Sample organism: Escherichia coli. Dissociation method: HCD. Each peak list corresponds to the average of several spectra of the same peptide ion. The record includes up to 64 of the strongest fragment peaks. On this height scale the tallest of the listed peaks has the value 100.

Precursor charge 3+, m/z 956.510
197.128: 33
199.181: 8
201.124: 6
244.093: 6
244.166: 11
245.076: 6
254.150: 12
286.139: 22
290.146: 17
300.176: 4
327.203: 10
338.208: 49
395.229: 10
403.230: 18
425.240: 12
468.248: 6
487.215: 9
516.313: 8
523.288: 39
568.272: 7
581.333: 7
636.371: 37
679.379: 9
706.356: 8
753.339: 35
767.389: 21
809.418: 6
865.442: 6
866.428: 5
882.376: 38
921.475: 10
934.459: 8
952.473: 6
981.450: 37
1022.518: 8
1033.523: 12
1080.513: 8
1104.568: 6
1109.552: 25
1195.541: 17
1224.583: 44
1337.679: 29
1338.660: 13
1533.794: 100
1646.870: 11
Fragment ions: 1533.794 y13; 338.208 b3; 1224.583 y10; 523.288 b5; 636.371 b6; 197.128 a2; 1337.679 y11; 1109.552 y9; 286.139 internal-LDG; 767.389 y13++; 403.230 y3; 290.146 y2; 1033.523 b11-H2O; 425.240 internal-PVID; 1646.870 y14; 395.229 b4; 921.475 y7; 679.379 y5; 934.459 b10-H2O; 1022.518 y8; 516.313 y4; 952.473 b10; 1104.568 b12-H2O; 865.442 b9
Candidates, best first: {"Q(pyro)ILGQLDGGSVAVLPVIDSTNQYLLDR": "secure"}
Mods: cyclisation to pyroglutamate on Q1; Elemental formula: C127H207N33O42; Theoretical neutral mass: 2866.5076 Da; Cleavages seen: 17 of 26; From protein: Bifunctional ligase/repressor BirA (birA, P06709); Location: 71-97; Taxon: Escherichia coli; Order not shown by the fragments: Q1-L3, D7-G9, V11-V13, P15-V16, N21-Q22, D26-R27